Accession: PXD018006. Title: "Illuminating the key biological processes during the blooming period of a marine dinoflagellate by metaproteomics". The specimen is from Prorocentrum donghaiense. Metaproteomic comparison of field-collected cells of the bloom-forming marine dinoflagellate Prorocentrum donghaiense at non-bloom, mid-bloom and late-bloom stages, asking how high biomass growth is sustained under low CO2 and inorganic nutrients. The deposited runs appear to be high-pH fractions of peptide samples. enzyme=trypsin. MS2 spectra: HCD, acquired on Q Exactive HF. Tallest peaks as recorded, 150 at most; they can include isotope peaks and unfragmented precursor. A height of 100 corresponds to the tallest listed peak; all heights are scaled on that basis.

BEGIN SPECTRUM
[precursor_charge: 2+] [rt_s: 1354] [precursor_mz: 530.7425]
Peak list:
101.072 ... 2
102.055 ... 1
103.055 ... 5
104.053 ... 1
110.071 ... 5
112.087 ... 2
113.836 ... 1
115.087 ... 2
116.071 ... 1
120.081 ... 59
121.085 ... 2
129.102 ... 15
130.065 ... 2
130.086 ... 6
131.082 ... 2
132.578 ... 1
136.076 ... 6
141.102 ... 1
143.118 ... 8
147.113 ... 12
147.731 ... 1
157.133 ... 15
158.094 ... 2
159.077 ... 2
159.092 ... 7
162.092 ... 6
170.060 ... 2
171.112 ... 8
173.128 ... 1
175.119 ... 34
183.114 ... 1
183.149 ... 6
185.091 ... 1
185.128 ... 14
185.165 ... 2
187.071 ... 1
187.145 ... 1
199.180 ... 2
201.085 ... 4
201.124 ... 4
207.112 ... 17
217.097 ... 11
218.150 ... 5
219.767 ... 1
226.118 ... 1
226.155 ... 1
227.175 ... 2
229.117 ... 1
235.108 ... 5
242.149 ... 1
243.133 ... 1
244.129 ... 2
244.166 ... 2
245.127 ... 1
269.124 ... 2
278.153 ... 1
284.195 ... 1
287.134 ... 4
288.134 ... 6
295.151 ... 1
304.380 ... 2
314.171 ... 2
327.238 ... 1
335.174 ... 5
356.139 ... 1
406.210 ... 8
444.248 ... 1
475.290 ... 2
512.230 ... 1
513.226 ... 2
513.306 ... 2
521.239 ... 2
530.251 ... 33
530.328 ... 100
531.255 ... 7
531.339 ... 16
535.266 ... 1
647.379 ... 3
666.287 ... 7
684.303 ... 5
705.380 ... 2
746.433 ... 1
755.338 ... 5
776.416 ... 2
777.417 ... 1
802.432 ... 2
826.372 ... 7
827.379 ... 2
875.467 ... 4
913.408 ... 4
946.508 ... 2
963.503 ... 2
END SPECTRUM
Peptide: FSAAYDAGMK (0.99)
PTMs: none | Elemental formula: C47H69N11O15S | Theoretical neutral mass: 1059.4695 Da | Mass error: +0.9 ppm | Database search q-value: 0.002 | Source protein: Citrate synthase (PCOR1329_LOCUS66132, A0ABN9WCP8) | Protein positions: 184-193 | Order taken from the database: none
Identified fragments:
  120.081 imm F
  207.112 a2
  129.102 y1-18
  147.113 y1
  217.097 b2-18
  406.210 y4
  826.372 y8
  666.287 y6-18
  130.086 y1-17
  288.134 b3-18
  136.076 imm Y
  235.108 b2
  755.338 y7
  335.174 y3
  684.303 y6
  913.408 y9
  521.239 y5
  131.082 int SA-28
  159.077 int SA
  121.085 imm F+i
  827.379 y8+i
  278.153 y2
  104.053 imm M
  187.071 int DA